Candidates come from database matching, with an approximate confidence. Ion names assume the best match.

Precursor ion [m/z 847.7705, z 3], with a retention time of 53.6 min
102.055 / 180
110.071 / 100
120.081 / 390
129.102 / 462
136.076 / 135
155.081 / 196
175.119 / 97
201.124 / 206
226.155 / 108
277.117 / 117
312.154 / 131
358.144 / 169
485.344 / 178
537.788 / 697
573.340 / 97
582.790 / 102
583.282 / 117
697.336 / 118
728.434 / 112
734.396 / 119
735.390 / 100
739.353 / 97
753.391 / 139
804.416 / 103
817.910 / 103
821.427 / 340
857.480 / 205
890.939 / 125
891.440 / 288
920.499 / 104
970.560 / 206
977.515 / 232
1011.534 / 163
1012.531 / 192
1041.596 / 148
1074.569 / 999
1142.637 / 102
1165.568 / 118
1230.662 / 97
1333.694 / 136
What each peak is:
y(1) +R 175.119
y(6) 734.396
y(7) +S 821.427
y(8) +V 920.499
y(9) +G 977.515
y(10) +P 1074.569
y(10)^2+ 537.788
b(6) 573.340
b(9) +FQY 1011.534
internal-PG 155.081
internal-PME 358.144
imm. E 102.055
imm. F 120.081
imm. Y 136.076
b(9) M+1 1012.531
Best hit: AGLFLAFQYPMEVPGVSNANFLR, 90%
Mods: none; Molecular formula: C119H177N29O31S; Theoretical neutral mass: 2540.2886 Da; Intensity explained: 52%; Bond coverage: 8 of 22; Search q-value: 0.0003; Protein's organism: Akkermansia muciniphila
Probable co-eluting peptide: FKKEMEEELLDTLFETACSTALEENPKLK, charge 4, m/z 847.43; its peaks: y(4) 485.344, y(6) 728.434, y(8) 970.560, y(9) 1041.596, y(10) 1142.637

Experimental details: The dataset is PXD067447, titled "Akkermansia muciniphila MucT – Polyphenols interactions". Species: Akkermansia muciniphila ATCC BAA-835. Recorded for this sample: strain: MucT (ATCC BAA-835); material: cells; medium: basal medium; treatment: vehicle control; time: 21 h. Proteins were digested with trypsin. Instrument = Orbitrap Exploris 480; fragmentation = HCD.